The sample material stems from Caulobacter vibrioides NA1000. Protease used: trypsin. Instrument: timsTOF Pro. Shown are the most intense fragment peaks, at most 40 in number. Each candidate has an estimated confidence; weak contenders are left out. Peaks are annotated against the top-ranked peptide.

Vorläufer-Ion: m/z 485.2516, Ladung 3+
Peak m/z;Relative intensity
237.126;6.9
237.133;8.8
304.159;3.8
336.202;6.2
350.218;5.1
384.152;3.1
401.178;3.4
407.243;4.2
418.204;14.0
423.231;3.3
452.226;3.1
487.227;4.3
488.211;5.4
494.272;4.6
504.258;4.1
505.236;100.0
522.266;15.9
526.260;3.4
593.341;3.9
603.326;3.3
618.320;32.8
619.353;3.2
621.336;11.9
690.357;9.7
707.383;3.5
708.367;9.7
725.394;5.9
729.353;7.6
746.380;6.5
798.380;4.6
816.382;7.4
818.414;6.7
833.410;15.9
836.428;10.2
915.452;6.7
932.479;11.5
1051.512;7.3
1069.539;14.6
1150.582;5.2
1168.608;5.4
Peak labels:
- y4, 505.236
- y5, 618.320
- b5, 522.266
- y7, 833.410
- y9, 1069.539
- y3, 418.204
- b6, 621.336
- y8, 932.479
- b8, 836.428
- b7, 708.367
- b7-H2O, 690.357
- internal VH, 237.133
- y6-NH3, 729.353
- y7-NH3, 816.382
- b8-H2O, 818.414
- y8-NH3, 915.452
- y6, 746.380
- internal VHV, 336.202
- y10, 1168.608
- y4-NH3, 488.211
- b11, 1150.582
- internal LVH, 350.218
- a5, 494.272
- y4-H2O, 487.227
- internal GLVH, 407.243
- b5-H2O, 504.258
- a6, 593.341
- y2, 304.159
- y3-NH3, 401.178
- b6-H2O, 603.326
- internal HVSQ, 452.226
Candidates, best first: {"DGLVHVSQISNER": "99%"}
Chemical formula: C60H100N20O22 | Calculated monoisotopic mass: 1452.7321 Da | Share of listed intensity explained: 90% | From protein: Polyribonucleotide nucleotidyltransferase (pnp, B8GWZ0) | Organism: Caulobacter vibrioides | Measured neutral mass: 1452.733 Da